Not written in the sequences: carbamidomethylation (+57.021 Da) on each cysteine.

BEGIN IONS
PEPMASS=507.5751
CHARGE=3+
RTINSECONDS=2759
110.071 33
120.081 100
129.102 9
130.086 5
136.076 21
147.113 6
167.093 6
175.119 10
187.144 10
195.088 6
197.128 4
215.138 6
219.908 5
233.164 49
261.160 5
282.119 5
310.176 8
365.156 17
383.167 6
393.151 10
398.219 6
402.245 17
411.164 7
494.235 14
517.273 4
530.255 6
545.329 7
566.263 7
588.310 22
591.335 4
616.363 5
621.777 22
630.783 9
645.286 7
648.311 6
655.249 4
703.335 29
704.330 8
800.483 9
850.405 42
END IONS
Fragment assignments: 175.12 = y1 +R, 402.25 = y3 +NI, 517.27 = y4 +D, 588.31 = y5 +A, 703.34 = y6 +D, 850.41 = y7 +F, 494.24 = y8(2+) +H, 566.26 = y10(2+) +SG, 630.78 = y11(2+) +E, 261.16 = b2 +FI, 621.78 = y11-18(2+), 233.16 = a2, 167.09 = internal-GH-28, 195.09 = internal-GH, 282.12 = internal-SGH, 411.16 = internal-ESGH, 110.07 = imm H, 120.08 = imm F
Top candidate: FIESGHFDADNIR 0.99
Elemental formula: C67H97N19O22
Calculated monoisotopic mass: 1519.7056 Da
Precursor mass error: -1.4 ppm
Bond coverage: 9 of 12
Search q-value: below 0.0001
Organism: Drosophila melanogaster
Observed mass: 1519.703 Da
Order not fixed by the main ion series: F1-I2, S4-G5, N11-I12

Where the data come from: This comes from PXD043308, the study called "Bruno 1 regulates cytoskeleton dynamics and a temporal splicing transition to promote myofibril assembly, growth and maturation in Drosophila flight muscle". The origin of the sample is Drosophila melanogaster. The enzyme used for digestion was trypsin. MS instrument: Q Exactive HF | fragmentation: HCD.